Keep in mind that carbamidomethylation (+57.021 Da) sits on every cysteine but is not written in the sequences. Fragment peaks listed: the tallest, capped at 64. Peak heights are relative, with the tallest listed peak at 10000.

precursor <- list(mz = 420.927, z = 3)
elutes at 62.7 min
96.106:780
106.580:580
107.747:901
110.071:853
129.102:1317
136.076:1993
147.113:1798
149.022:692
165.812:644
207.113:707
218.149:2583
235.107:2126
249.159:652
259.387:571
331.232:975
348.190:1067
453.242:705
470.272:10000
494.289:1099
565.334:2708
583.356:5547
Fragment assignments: 147.113 = y1, 218.149 = y2, 331.232 = y3, 565.334 = y5, 470.272 = b4, 583.356 = b5, 129.102 = y1-H2O, 453.242 = b4-NH3, 207.113 = int(AY-CO), 235.107 = int(AY), 348.190 = int(IAY), 136.076 = immonium Y
Top hit: RVVDLIAYIAK
Confidence in the match: 99%
Intensity explained: 82%; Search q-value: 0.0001; Protein's organism: Aspergillus brasiliensis; Neutral mass: 1259.759 Da; Residues the ladder does not order: R1-D4, A7-Y8

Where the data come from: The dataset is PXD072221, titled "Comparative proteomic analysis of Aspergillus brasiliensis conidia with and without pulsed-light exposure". Sample from Aspergillus brasiliensis CBS 101740. The sample: strain: CBS 101740; material: conidia; treatment: pulsed light; dose: 1.24 J/cm2. Protease: trypsin. Data were collected on Q Exactive HF.